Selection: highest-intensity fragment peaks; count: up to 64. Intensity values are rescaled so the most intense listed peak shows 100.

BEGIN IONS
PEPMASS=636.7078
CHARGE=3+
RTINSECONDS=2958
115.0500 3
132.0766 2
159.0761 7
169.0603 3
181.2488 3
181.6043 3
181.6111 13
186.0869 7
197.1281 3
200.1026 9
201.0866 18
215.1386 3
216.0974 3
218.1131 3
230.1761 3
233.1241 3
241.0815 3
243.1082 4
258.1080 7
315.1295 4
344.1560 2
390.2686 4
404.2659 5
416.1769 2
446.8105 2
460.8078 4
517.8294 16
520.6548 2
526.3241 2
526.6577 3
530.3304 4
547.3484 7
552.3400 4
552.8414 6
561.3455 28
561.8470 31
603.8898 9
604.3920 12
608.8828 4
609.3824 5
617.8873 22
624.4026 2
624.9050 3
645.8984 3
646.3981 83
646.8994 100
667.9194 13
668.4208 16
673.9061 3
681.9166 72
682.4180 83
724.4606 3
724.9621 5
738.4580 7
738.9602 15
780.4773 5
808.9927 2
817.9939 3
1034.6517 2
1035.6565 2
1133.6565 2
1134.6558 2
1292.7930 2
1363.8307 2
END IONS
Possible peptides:
1. (tmt)-K(tmt)GYINSLGALTGGQA - 99%
Elemental formula: C79[13C]8H144N20[15N]2O25; Cleavages seen: 9 of 14; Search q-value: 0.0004; Protein: Isocitrate lyase (aceA, P0A9G6); Protein positions: 63-77; Species: Escherichia coli; Order not fixed by the main ion series: K1-Y3, T11-G13, Q14-A15
Ion assignments: 115.0500 (GG internal), 159.0761 (TG internal), 201.0866 (y2-NH3), 218.1131 (y2), 258.1080 (y3-NH3), 315.1295 (y4-NH3), 404.2659 (b3++), 416.1769 (y5-NH3), 460.8078 (b4++), 517.8294 (b5++), 552.3400 (b6-H2O++), 552.8414 (b6-H2O++ M+1), 561.3455 (b6++), 561.8470 (b6++ M+1), 608.8828 (b7-H2O++), 609.3824 (b7-H2O++ M+1), 617.8873 (b7++), 646.3981 (b8++), 646.8994 (b8++ M+1), 681.9166 (b9++), 682.4180 (b9++ M+1), 738.4580 (b10++), 780.4773 (b11-NH3++), 1034.6517 (b5), 1035.6565 (b5 M+1)

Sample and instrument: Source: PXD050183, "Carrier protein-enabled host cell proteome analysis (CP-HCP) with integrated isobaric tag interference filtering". Sampled organism(s): Escherichia coli. Sample details: strain: DH5-alpha; material: cell lysate digest; medium: LB broth. The protein sample was treated with trypsin for digestion. The peptide ions were fragmented by HCD; the mass spectrometer was Orbitrap Fusion.